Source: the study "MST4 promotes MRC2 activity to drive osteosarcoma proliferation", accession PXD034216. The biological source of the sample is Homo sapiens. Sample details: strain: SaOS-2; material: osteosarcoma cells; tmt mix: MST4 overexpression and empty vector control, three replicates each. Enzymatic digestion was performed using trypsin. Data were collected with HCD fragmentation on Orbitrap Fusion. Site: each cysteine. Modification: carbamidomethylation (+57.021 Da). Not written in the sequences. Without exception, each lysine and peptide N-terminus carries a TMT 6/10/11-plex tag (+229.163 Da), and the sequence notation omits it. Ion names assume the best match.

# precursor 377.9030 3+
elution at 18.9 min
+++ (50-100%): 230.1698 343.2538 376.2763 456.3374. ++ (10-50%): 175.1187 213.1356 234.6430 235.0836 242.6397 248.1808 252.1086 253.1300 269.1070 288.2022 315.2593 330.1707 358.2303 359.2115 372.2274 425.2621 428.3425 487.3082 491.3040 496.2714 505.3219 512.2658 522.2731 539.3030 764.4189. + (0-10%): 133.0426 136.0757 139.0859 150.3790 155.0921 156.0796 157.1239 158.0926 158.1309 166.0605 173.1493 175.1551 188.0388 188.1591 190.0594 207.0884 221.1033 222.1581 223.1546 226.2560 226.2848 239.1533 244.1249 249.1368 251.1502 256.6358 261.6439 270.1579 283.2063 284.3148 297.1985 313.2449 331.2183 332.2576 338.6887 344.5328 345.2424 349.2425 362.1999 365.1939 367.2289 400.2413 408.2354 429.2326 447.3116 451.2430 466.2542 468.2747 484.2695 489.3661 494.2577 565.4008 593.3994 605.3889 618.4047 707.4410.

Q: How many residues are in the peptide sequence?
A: A total of 7 residues.

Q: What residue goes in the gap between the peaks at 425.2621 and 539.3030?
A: They sit 114.0409 apart, and that matches asparagine (N) (residue mass 114.0429).

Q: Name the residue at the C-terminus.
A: R, arginine.

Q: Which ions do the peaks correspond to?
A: 230.1698 [intact tag], 343.2538 [b1], 456.3374 [b2], 175.1187 [y1], 539.3030 [y4], 315.2593 [a1], 425.2621 [y3], 288.2022 [y2], 372.2274 [prec-NH3+++], 522.2731 [y4-NH3], 213.1356 [y3++], 428.3425 [a2], 330.1707 [y5-NH3++], 158.0926 [y1-NH3], 261.6439 [y4-NH3++], 297.1985 [b3++], 365.1939 [internal LHN], 593.3994 [b3], 270.1579 [y4++], 565.4008 [a3], 707.4410 [b4], 338.6887 [y5++], 408.2354 [y3-NH3]

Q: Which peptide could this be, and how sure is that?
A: LLHNHLR (0.99)

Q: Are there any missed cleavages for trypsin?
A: No, none.

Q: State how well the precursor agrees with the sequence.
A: Against the calculated m/z of 377.9031, the error is -0.3 ppm.

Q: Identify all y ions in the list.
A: y1, y2, y3, y4 and y5.